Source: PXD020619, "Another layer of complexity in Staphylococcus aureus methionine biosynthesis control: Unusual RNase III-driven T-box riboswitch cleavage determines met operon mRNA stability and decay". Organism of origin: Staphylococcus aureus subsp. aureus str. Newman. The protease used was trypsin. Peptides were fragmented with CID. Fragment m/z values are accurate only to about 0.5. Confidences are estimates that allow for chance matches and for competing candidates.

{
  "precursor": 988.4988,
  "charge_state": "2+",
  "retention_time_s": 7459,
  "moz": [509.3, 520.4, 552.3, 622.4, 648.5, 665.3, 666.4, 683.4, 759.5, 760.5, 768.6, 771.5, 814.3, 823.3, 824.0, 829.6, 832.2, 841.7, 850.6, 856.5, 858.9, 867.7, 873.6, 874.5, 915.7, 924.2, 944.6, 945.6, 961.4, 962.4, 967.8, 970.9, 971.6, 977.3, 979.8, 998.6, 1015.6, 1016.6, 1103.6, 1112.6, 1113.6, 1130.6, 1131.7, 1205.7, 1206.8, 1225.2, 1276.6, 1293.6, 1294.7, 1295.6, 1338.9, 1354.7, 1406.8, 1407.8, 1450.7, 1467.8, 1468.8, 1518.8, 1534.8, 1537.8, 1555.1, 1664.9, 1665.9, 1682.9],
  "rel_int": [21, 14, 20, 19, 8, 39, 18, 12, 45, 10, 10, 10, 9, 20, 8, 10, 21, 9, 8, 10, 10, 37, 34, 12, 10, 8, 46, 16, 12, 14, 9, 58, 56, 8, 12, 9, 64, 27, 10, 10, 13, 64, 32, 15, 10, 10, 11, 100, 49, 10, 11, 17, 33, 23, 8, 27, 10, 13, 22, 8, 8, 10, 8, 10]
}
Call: ELAQQLYDAANHLSQFK (99%)
Chemical formula: C88H134N24O28
Precursor error: +1.6 ppm
Intensity explained: 67%
Bonds covered: 14 of 16
Protein match: DEAD-box ATP-dependent RNA helicase CshB (cshB, A0A0H3KGR0)
Location: 83-99
Residues whose order the peaks leave open: S14-Q15, F16-K17
Fragment annotation: y11 (1293.6), y9 (1015.6), y10 (1130.6), y11 M+1 (1294.7), y8 (944.6), y6 (759.5), y15 2+ (867.7), y7 (873.6), y12 (1406.8), y10 M+1 (1131.7), b13 (1467.8), y9 M+1 (1016.6), y12 M+1 (1407.8), y13 (1534.8), y14 2+ (832.2), y4 (509.3), b5-H2O (552.3), y5 (622.4), b12 (1354.7), y8 M+1 (945.6), y10-NH3 (1113.6), prec-H2O 2+ (979.8), b6 (683.4), y7 M+1 (874.5), y10-H2O (1112.6), b15 (1682.9), b13 M+1 (1468.8), b10 (1103.6), y7-NH3 (856.5), b15-H2O (1664.9), y6 M+1 (760.5), y9-NH3 (998.6), b15-H2O M+1 (1665.9), b13-NH3 (1450.7), b14-NH3 (1537.8), y16 2+ (924.2)